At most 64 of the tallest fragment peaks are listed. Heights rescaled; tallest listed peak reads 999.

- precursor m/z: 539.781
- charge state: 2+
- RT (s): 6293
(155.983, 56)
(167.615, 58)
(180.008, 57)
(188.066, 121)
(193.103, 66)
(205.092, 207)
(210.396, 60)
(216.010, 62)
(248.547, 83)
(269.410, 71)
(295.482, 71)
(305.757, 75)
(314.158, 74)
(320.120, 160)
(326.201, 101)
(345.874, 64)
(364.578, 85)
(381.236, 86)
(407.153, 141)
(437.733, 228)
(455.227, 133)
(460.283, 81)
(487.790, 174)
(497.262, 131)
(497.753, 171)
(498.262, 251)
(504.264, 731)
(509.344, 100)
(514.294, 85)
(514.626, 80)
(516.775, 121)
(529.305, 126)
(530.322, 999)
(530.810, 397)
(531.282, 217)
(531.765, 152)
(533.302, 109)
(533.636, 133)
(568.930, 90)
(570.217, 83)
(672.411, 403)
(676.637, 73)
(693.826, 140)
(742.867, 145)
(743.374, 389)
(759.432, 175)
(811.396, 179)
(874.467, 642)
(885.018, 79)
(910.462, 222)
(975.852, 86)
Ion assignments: y2 at 320.12, y3 at 407.15, b8++ at 437.73, y8++ at 504.26, b5 at 509.34, y4 at 570.22, b6 at 672.41, b7 at 759.43, y6 at 811.40, b8 at 874.47, y7 at 910.46
Best hit: APVKLYSDW [firm]
Mods: none | Chemical formula: C52H75N11O14 | Calculated mass: 1077.5495 Da | Explained intensity: 35% | Backbone bonds with an ion: 7 of 8 | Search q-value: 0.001 | Protein: Protein-arginine deiminase type-4 (PADI4, Q9UM07) | Protein's organism: Homo sapiens | Residues the ladder does not order: K4-L5

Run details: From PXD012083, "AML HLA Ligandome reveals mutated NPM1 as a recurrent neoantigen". This sample is of Homo sapiens origin. Sample conditions: material: peripheral blood mononuclear cells; clinical group: acute myeloid leukemia; extract: HLA-bound peptides (immunoprecipitation). The analysis was done without digesting the sample with a protease. Fragmentation = CID.